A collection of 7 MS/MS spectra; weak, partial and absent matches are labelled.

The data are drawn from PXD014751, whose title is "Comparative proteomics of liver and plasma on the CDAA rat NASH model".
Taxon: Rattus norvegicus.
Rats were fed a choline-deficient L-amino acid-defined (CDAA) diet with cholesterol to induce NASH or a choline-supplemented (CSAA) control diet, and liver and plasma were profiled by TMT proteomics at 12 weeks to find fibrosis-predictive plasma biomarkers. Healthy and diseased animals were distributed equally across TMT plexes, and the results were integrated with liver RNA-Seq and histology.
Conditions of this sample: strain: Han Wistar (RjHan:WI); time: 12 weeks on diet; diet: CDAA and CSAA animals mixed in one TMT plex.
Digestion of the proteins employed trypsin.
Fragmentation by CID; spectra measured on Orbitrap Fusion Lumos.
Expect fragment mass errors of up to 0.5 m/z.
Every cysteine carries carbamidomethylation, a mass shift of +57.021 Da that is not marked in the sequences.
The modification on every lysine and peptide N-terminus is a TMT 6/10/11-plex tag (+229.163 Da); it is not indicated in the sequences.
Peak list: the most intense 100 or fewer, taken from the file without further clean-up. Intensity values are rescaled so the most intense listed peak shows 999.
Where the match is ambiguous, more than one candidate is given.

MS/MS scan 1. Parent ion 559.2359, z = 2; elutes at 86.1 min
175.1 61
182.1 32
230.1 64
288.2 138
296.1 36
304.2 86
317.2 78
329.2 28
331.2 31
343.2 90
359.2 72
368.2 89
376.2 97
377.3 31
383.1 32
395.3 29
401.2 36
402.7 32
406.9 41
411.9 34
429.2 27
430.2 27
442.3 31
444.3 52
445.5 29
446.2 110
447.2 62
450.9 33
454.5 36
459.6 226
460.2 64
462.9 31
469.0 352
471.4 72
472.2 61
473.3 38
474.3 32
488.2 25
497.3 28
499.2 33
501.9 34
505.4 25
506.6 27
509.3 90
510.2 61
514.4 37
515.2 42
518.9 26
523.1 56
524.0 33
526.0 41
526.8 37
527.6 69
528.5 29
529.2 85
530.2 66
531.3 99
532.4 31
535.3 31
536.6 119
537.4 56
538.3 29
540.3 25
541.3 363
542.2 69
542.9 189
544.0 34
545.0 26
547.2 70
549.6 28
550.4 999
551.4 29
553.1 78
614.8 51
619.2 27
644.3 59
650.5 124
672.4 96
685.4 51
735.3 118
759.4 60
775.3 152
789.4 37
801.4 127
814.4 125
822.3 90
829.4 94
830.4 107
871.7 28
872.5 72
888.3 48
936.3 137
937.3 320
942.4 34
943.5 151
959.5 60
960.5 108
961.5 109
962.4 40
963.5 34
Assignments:
182.1: y1 +Y
296.1: y2 +N
383.1: y3 +S
359.2: b1 +E
735.3: b4 +NDM[+15.9949]
822.3: b5 +S
936.3: b6 +N
331.2: a1
550.4: prec-H2O++
Candidates:
1. ENDM[+15.9949]SNY (confidence 75%)

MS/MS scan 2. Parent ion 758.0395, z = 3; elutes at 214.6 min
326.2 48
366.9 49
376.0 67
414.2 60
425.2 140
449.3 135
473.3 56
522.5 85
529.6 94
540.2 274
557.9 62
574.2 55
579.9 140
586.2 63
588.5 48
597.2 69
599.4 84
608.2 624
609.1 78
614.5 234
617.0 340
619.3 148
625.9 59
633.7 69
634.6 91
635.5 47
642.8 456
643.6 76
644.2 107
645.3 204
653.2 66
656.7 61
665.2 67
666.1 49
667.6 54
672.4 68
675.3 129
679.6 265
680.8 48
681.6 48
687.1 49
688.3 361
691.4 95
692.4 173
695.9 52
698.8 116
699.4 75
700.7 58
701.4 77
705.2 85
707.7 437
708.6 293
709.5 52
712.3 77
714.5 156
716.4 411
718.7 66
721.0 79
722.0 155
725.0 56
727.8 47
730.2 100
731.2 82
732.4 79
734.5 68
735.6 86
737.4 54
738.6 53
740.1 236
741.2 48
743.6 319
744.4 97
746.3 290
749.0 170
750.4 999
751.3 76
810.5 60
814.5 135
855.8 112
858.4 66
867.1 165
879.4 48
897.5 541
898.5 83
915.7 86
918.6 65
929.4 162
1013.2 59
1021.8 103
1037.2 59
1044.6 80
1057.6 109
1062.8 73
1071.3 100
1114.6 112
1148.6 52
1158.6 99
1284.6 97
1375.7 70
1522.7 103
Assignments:
425.2: y4
540.2: y5 +D
750.4: y7 +PL
897.5: y8 +F
449.3: y8++
1057.6: y9 +C
529.6: y9++
1114.6: y10 +G
557.9: y10++
672.4: y12++ +DN
730.2: y13++ +D
414.2: b2 +AL
743.6: b5 +SIE
814.5: b6 +A
1044.6: b8 +DD
1158.6: b9 +N
579.9: b9++
608.2: b10++ +G
1375.7: b11 +C
688.3: b11++
1522.7: b12 +F
810.5: b13++ +P
867.1: b14++ +L
1021.8: b17++ +DGH
1071.3: b18++ +V
732.4: y7-H2O
879.4: y8-H2O
599.4: b10-H2O++
679.6: b11-H2O++
473.3: a3
614.5: b4 or y11++
744.4: b5 isotope
751.3: y7 isotope
898.5: y8 isotope
Candidates:
1. ALSIEADDNGCFPLDGHVL (confidence 99%)

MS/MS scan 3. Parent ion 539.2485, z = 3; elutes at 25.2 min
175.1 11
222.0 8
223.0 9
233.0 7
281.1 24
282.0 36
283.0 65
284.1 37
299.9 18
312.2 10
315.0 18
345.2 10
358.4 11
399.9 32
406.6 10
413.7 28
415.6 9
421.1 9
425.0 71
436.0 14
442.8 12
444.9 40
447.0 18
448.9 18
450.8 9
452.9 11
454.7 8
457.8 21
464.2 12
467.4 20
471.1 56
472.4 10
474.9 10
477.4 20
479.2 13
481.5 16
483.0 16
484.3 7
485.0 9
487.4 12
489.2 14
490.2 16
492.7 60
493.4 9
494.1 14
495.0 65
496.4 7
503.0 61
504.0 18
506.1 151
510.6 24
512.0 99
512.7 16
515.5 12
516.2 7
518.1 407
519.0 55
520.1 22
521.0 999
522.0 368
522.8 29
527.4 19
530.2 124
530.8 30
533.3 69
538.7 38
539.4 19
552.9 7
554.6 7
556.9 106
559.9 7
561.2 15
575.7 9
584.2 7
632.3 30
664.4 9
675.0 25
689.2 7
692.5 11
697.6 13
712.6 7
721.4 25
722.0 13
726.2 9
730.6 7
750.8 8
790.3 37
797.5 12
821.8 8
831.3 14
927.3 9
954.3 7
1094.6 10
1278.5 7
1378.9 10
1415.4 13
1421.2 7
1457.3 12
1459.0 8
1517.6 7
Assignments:
790.3: y6
492.7: y8++ +GH
632.3: b3 +QHH
413.7: b5++ +GH
471.1: b6++ +D
721.4: b10++
477.4: b2-H2O
533.3: prec-H2O+++
Candidates:
1. QHHGHDESM[+15.9949]HR (confidence 90%)

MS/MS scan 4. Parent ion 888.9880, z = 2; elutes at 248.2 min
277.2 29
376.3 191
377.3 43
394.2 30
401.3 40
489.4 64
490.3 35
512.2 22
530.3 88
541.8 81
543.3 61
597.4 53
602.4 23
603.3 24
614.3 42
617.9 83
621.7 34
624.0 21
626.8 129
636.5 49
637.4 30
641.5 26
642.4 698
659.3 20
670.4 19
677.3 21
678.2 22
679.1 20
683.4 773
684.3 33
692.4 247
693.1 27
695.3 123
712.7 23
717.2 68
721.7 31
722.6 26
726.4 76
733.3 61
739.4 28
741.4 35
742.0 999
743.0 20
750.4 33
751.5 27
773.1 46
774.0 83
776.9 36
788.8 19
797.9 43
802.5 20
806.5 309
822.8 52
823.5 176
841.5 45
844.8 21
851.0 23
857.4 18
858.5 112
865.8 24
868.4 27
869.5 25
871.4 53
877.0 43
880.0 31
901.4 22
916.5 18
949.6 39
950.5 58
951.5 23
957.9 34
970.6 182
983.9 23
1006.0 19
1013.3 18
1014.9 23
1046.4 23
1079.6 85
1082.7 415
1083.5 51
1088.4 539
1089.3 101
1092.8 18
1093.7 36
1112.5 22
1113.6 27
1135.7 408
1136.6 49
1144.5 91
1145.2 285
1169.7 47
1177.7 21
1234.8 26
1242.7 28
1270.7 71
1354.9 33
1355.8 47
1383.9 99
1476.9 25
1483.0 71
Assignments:
394.2: y3 +VEF
695.3: y6 +STL
1135.7: y10
1234.8: y11 +V
1476.9: y13 +QN
543.3: b3 +AQN
642.4: b4 +V
739.4: b5 +P
1082.7: b8 +FPV
1169.7: b9 +S
1270.7: b10 +T
1383.9: b11 +L
1483.0: b12 +V
277.2: y2-H2O
489.4: y4-H2O
401.3: a2
614.3: a4
858.5: a6
1355.8: a11
1136.6: y10 isotope
Candidates:
1. AQNVPFPVSTLVEF (confidence 99%)

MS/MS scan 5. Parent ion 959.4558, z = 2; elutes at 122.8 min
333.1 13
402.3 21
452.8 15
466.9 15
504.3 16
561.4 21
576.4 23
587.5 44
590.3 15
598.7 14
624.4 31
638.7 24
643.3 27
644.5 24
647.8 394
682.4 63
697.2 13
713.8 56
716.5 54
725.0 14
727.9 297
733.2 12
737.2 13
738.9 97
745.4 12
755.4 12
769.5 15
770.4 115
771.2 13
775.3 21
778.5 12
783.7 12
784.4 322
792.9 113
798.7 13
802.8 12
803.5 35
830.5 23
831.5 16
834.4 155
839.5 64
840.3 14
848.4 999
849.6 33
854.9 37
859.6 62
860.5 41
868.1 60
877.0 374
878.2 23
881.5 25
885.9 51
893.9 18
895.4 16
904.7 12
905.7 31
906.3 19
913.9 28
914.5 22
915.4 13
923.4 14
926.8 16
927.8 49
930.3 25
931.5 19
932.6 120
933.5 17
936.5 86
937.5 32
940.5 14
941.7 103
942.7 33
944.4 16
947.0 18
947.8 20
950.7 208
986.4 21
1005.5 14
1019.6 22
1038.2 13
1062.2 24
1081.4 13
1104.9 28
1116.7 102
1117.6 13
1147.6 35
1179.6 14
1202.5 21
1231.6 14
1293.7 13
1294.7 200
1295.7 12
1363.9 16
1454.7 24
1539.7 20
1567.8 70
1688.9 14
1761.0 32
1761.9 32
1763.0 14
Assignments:
624.4: y5
986.4: y8 +SCD
1202.5: y10 +SE
587.5: b1 +K
716.5: b2 +E
803.5: b3 +S
932.6: b4 +E
1019.6: b5 +S
1294.7: b7 +CD
647.8: b7++
1454.7: b8 +C
727.9: b8++
1567.8: b9 +L
784.4: b9++
848.4: b10++ +Q
877.0: b11++ +G
914.5: b4-H2O
950.7: prec-H2O++
915.4: b4-H2O isotope
933.5: b4 isotope
1295.7: b7 isotope
Candidates:
1. KESESCDCLQGF (confidence 99%)

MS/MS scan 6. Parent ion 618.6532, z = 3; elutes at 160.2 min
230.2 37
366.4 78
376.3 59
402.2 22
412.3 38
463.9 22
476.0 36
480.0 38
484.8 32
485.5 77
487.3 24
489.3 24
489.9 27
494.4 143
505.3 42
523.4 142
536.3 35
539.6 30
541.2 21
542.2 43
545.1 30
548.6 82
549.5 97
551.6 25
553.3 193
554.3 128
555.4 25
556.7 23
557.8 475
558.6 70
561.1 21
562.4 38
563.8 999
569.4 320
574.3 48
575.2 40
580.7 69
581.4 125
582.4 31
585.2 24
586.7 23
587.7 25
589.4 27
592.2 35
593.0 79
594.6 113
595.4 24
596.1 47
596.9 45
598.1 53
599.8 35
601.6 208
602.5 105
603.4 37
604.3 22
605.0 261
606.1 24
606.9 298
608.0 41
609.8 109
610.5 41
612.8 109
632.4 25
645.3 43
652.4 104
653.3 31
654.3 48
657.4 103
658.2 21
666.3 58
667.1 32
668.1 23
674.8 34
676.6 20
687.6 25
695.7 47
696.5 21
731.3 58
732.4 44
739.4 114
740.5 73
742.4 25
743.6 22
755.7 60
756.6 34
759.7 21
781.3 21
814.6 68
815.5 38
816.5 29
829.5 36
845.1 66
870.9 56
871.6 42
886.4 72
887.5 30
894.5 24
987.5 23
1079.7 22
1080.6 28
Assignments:
523.4: y2 +KF
652.4: y3 +E
739.4: y4 +S
654.3: b3 +NYF
886.4: b5 +TM
987.5: b6 +T
494.4: b6++
557.8: b7++ +Q
601.6: b8++ +S
549.5: b7-H2O++
657.4: b9-H2O++
612.8: prec-H2O+++
653.3: y3 isotope
887.5: b5 isotope
Candidates:
1. NYFTMTQSEKF (confidence 90%)

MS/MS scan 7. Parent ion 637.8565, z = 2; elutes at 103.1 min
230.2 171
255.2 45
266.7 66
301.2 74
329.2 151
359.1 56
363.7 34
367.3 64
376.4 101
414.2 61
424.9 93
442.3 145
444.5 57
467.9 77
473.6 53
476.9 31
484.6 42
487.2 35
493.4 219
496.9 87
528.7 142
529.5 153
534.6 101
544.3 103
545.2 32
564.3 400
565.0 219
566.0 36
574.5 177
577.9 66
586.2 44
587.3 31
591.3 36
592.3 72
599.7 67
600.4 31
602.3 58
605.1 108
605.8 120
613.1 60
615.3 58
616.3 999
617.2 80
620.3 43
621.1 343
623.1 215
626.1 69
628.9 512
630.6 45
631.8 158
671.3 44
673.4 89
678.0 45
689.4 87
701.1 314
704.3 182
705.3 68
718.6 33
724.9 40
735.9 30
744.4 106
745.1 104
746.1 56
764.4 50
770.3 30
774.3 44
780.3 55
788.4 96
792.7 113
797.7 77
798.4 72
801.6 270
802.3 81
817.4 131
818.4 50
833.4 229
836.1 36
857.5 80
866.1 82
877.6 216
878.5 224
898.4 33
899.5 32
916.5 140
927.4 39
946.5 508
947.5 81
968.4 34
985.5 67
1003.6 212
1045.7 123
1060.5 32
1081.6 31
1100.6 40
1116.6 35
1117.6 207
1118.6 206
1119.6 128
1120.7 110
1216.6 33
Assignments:
487.2: y4
586.2: y5 +V
673.4: y6 +S
833.4: y7 +C
946.5: y8 +L
329.2: b1 +V
442.3: b2 +L
602.3: b3 +C
689.4: b4 +S
788.4: b5 +V
916.5: b6 +Q
1003.6: b7 +S
1100.6: b8 +P
255.2: y2-NH3
671.3: b4-H2O
898.4: b6-H2O
985.5: b7-H2O
301.2: a1
414.2: a2
574.5: a3
628.9: prec-H2O++
947.5: y8 isotope
Candidates:
1. VLCSVQSPR (confidence 99%)